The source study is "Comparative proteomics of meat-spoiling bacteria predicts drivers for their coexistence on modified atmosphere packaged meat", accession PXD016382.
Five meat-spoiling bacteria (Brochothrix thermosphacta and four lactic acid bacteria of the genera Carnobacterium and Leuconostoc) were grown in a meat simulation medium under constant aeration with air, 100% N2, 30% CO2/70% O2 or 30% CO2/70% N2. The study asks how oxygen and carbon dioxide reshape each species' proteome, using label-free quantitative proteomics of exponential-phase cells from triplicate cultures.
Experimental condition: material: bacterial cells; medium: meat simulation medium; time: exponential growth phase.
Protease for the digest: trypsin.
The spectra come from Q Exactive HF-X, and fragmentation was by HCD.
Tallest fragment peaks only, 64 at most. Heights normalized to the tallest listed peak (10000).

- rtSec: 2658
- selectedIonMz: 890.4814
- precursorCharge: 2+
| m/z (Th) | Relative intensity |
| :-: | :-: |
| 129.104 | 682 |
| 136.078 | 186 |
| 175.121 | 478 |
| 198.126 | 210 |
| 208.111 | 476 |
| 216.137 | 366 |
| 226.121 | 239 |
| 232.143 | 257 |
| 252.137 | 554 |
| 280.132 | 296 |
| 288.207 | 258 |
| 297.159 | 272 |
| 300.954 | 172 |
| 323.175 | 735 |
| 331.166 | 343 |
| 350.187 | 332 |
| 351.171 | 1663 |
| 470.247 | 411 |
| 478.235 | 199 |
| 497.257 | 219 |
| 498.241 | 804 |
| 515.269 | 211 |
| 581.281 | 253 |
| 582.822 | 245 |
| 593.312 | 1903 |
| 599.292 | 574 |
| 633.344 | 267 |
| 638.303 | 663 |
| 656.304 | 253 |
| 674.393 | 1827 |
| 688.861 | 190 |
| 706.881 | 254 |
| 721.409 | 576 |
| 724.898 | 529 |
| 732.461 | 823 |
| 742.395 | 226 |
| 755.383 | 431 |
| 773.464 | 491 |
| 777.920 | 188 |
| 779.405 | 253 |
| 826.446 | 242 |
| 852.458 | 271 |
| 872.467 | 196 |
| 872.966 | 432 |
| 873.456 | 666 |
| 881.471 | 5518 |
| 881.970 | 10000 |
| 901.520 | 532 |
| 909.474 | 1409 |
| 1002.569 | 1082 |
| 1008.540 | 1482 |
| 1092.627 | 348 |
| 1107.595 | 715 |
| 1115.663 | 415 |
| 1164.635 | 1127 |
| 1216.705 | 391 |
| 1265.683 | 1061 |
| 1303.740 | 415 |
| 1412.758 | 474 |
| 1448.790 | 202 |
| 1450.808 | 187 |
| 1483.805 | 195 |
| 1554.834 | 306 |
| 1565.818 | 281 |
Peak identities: 136.078 imm. Y | 175.121 y1 | 198.126 a2 | 208.111 b2-H2O | 226.121 b2 | 232.143 y2 | 280.132 b3-NH3 | 297.159 b3 | 350.187 b4-H2O | 351.171 b4-NH3 | 497.257 b5-H2O | 498.241 b5-NH3 | 515.269 b5 | 582.822 y11(2+) | 593.312 y5 | 599.292 b6-NH3 | 633.344 y12(2+) | 706.881 y13(2+) | 721.409 y6 | 742.395 y14(2+) | 755.383 b8-NH3 | 777.920 y15(2+) | 826.446 y16(2+) | 852.458 y7 | 881.471 p-H2O(2+) | 881.970 p-NH3(2+) | 909.474 y8 | 1008.540 y9 | 1164.635 y11 | 1265.683 y12 | 1412.758 y13 | 1483.805 y14 | 1554.834 y15
First choice: QPAAFTGVVGMKPTYGR, high
Modified residues: none
Calculated monoisotopic mass: 1778.9138 Da
Precursor error: +19.4 ppm
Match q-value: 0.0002
Species: Carnobacterium maltaromaticum
Observed mass: 1778.948 Da
Order taken from the database: G7-V8, P13-Y15